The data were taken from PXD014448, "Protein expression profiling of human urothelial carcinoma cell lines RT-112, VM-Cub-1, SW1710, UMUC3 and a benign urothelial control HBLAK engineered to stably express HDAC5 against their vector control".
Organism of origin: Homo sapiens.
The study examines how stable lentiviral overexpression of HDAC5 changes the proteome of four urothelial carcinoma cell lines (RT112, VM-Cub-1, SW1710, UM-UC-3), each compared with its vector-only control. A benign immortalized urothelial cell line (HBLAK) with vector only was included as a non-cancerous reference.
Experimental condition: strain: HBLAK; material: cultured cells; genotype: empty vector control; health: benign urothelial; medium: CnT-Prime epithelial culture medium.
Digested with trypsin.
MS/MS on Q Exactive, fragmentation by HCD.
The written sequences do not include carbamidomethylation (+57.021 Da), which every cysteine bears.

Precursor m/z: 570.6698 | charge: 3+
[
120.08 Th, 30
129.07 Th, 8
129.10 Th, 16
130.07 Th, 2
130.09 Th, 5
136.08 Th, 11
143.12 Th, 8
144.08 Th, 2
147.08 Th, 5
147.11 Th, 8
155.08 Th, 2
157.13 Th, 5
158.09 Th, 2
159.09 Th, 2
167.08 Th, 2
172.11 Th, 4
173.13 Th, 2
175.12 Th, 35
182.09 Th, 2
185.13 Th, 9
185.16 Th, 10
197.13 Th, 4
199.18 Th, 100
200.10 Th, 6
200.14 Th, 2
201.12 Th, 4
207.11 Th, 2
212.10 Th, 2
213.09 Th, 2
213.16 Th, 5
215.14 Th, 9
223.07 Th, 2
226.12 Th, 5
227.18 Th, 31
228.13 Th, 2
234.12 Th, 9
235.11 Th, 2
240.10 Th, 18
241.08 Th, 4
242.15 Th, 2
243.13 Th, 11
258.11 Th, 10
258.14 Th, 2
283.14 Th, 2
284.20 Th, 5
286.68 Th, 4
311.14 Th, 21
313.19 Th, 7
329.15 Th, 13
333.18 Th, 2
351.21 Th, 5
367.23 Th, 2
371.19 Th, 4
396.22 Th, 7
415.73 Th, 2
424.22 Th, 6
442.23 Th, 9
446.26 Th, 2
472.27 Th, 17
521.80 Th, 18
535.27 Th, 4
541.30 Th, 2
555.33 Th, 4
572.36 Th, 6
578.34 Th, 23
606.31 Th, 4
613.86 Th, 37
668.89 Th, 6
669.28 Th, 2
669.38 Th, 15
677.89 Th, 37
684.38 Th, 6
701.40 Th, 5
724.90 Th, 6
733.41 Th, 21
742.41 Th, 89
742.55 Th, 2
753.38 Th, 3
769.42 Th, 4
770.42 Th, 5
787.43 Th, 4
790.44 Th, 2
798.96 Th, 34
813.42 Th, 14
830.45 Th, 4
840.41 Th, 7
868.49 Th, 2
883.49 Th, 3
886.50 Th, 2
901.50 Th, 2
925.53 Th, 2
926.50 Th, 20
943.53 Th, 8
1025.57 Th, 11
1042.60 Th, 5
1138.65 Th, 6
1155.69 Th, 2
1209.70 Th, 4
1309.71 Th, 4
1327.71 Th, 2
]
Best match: LLEQALVIEEQLRR (99%)
Calculated mass: 1708.9836 Da
Mass error: +2.3 ppm
Cleavages seen: 11 of 13
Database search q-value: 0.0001
Annotation: {"175.12": "y1", "572.36": "y4", "286.68": "y4^2", "701.40": "y5", "351.21": "y5^2", "830.45": "y6", "415.73": "y6^2", "943.53": "y7", "472.27": "y7^2", "1042.60": "y8", "521.80": "y8^2", "1155.69": "y9", "578.34": "y9^2", "613.86": "y10^2", "677.89": "y11^2", "742.41": "y12^2", "798.96": "y13^2", "227.18": "b2", "158.09": "y1-NH3", "555.33": "y4-NH3", "684.38": "y5-NH3", "813.42": "y6-NH3", "926.50": "y7-NH3", "1025.57": "y8-NH3", "1209.70": "y10-NH3", "668.89": "y11-H2O^2", "669.38": "y11-NH3^2", "733.41": "y12-H2O^2", "790.44": "y13-NH3^2", "199.18": "a2", "157.13": "int. AL-CO", "172.11": "int. QA-CO", "185.13": "int. AL", "185.16": "int. LV-CO", "200.10": "int. QA", "213.16": "int. LV", "215.14": "int. LE-CO", "240.10": "int. EQ-H2O", "242.15": "int. QL", "243.13": "int. LE", "258.11": "int. EQ", "284.20": "int. ALV", "311.14": "int. EQA-H2O", "313.19": "int. QAL", "329.15": "int. EQA", "371.19": "int. LEQ", "442.23": "int. LEQA"}